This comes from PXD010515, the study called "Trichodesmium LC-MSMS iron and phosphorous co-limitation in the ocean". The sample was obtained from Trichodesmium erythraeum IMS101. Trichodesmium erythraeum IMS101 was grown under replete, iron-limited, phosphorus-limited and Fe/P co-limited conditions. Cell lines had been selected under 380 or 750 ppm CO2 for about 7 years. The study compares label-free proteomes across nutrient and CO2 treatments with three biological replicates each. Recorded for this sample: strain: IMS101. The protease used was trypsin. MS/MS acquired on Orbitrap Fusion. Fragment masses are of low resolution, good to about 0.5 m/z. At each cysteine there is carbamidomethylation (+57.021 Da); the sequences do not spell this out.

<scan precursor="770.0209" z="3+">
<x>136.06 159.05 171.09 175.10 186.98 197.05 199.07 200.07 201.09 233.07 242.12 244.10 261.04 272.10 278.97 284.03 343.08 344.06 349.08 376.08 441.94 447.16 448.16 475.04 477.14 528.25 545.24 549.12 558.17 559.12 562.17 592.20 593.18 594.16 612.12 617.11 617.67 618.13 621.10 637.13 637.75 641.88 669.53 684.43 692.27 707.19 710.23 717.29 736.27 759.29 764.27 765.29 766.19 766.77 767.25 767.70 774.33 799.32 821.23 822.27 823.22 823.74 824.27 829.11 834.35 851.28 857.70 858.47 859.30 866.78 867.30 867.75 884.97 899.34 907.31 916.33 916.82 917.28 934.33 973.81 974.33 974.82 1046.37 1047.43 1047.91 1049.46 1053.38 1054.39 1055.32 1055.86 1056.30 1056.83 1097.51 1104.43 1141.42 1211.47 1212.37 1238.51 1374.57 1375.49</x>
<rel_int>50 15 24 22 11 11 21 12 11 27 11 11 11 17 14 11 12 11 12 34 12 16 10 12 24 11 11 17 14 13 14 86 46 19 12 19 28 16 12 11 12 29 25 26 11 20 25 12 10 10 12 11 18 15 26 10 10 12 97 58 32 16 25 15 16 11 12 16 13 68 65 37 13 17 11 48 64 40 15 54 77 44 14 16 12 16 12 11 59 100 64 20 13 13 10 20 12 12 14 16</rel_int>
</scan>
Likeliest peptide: TPYDVSLIADYNIGGDGWSSR with a sodium ion in place of a proton (+21.982 Da); the site is not settled (90%)
Species: Trichodesmium erythraeum
Measured neutral mass: 2307.041 Da
Annotation:
- 136.06: Y immonium
- 159.05: W immonium
- 171.09: a2
- 175.10: y1
- 199.07: b2
- 244.10: y2-H2O
- 349.08: y3
- 477.14: b4
- 558.17: b5-H2O
- 592.20: y5
- 707.19: y6
- 710.23: y13^2
- 766.77: y14^2
- 821.23: y8
- 822.27: y8 iso1
- 823.74: y15^2
- 866.78: y16^2
- 916.82: y17^2
- 934.33: y9
- 974.33: y18^2
- 1055.86: y19^2
- 1097.51: b10
- 1211.47: y11
- 1212.37: y11 iso1
- 1374.57: b12